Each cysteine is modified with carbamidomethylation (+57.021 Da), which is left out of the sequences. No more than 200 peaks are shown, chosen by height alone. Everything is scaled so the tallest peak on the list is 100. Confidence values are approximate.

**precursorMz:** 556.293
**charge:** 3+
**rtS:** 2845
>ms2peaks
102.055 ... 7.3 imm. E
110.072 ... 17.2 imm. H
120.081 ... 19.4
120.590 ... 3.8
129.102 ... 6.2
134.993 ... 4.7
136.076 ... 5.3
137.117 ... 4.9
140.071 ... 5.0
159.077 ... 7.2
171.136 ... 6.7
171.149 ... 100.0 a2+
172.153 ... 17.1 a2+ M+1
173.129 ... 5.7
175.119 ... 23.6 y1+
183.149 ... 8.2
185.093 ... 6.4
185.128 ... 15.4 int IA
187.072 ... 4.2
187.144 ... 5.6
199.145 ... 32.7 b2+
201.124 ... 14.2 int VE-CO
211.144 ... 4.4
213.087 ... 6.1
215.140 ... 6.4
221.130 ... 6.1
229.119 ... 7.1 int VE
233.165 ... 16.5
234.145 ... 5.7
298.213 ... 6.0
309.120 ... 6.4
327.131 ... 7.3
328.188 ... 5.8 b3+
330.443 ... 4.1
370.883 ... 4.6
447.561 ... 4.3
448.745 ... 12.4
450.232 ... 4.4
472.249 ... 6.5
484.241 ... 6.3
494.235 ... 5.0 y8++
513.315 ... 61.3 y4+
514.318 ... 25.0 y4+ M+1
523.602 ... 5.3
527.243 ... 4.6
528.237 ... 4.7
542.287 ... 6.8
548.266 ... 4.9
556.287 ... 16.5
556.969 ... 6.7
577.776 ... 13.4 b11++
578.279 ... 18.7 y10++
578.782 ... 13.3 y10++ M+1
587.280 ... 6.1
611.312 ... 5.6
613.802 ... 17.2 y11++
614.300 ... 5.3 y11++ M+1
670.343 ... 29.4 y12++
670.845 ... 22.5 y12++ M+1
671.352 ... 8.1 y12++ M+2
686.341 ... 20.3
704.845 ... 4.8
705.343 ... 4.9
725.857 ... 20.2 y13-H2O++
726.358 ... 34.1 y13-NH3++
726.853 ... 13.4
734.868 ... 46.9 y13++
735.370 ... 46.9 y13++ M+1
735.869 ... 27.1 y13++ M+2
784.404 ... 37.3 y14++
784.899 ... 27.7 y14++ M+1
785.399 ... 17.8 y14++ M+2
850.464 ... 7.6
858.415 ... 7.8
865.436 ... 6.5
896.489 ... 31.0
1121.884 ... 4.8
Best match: VVEIAPAAHLDPQLR and a calcium ion in place of two protons (+37.947 Da), position not fixed by the fragments, 90%
From protein: Pyruvate carboxylase, mitochondrial (PC, P11498)
Position in protein: 274-288
Neutral mass: 1665.857 Da

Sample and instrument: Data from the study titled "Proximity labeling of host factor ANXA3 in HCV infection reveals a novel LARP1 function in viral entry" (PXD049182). Cleavage enzyme: trypsin. Tandem mass spectra were obtained on Q Exactive by means of HCD fragmentation.